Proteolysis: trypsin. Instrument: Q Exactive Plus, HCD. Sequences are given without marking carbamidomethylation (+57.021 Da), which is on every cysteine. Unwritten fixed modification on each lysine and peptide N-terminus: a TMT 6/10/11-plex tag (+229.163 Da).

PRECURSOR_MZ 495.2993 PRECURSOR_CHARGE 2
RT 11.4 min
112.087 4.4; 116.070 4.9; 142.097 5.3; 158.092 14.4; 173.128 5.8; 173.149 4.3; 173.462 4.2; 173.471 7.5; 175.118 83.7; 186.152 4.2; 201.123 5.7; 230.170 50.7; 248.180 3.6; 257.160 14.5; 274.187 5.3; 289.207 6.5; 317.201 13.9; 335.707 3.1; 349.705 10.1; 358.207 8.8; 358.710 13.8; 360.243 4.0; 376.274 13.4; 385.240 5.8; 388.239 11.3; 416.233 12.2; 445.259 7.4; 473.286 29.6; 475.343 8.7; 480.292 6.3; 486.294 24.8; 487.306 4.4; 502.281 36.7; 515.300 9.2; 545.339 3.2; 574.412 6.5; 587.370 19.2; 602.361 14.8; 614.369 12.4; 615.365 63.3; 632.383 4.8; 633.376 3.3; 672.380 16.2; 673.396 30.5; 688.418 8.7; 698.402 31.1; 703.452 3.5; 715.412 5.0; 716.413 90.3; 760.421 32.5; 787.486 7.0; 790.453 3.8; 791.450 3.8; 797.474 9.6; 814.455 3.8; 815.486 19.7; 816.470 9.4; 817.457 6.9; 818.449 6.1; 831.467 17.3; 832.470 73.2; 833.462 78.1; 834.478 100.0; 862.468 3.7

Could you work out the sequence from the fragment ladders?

The precursor ion (m/z 495.2993, charge 2+) has a neutral mass of 988.584 Da.

We read the y series from the C-terminus, starting from water plus a proton (19.018):
y1 175.118: +156.100 = R
y2 274.187: +99.069 = V
y 545.339: +271.152 = a gap that this step does not resolve
y 602.361: +57.022 = G
y 673.396: +71.035 = A
Last y ion to MH+: 316.20 = S with the terminal +229.16

b series, read from the N-terminus, beginning at a proton (1.007):
b1 317.201: +316.194 = S with the terminal +229.16
b2 388.239: +71.038 = A
b3 445.259: +57.020 = G
b4 502.281: +57.022 = G
b5 615.365: +113.084 = L/I
b6 716.413: +101.048 = T
b7 815.486: +99.073 = V
(MH+ - H2O) less the final b ion: 156.09 = R

The matching peptide is SAGGLTVR; 988.587 Da is its calculated mass. The mass differences alone cannot distinguish L from I.

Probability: 0.99
Assignments:
* 175.118 = y1
* 274.187 = y2
* 545.339 = y5
* 602.361 = y6
* 673.396 = y7
* 317.201 = b1
* 388.239 = b2
* 445.259 = b3
* 502.281 = b4
* 615.365 = b5
* 716.413 = b6
* 815.486 = b7
* 158.092 = y1-NH3
* 257.160 = y2-NH3
* 358.207 = y3-NH3
* 698.402 = b6-H2O
* 797.474 = b7-H2O
* 289.207 = a1
* 360.243 = a2
* 587.370 = a5
* 688.418 = a6
* 787.486 = a7
* 486.294 = precursor-H2O^2
* 173.128 = TV-CO internal
* 201.123 = TV internal
* 112.087 = imm. R-NH3
* 230.170 = intact tag